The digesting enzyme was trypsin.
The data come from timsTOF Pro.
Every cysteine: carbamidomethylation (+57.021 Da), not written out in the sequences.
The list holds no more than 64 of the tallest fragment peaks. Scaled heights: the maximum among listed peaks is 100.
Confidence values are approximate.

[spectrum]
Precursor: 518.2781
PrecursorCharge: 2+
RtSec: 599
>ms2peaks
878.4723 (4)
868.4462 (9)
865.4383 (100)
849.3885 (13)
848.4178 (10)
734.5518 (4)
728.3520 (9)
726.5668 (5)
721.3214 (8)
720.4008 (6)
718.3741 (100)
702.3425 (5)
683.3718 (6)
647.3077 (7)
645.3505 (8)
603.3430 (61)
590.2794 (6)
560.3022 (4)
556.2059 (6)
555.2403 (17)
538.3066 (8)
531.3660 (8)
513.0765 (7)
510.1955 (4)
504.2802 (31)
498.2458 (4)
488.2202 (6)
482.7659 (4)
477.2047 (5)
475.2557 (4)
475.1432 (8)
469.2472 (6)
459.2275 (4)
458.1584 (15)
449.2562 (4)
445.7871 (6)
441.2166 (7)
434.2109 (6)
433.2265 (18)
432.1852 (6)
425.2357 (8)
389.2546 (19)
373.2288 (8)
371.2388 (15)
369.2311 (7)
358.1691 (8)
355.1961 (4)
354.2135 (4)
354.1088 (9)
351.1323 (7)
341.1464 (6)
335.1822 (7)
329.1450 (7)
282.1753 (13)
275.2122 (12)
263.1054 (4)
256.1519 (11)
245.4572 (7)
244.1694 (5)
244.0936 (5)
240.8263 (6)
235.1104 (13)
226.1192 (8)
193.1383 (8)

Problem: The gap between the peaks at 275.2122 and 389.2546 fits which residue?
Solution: The two peaks differ by 114.0424; this matches asparagine (N), residue mass 114.0429.

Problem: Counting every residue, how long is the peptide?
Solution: Residue count: 9.

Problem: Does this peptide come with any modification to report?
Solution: Negative.

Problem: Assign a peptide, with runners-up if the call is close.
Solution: AVFDVDNKK (confidence 0.99)

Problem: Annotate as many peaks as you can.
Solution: int(FD-CO) 235.1104, int(FD) 263.1054, y(2) 275.2122, int(VDN) 329.1450, y(3)-H2O 371.2388, y(3) 389.2546, y(7)^2 433.2265, y(8)^2 482.7659, y(4) 504.2802, y(5) 603.3430, b(6) 647.3077, y(6) 718.3741, y(7)-NH3 848.4178, y(7) 865.4383

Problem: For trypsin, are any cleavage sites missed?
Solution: 1, located after K8.

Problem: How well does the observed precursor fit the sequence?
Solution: Against the calculated m/z of 518.2771, the error is +1.9 ppm.

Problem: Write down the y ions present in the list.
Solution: y2, y3, y4, y5, y6, y7 and y8.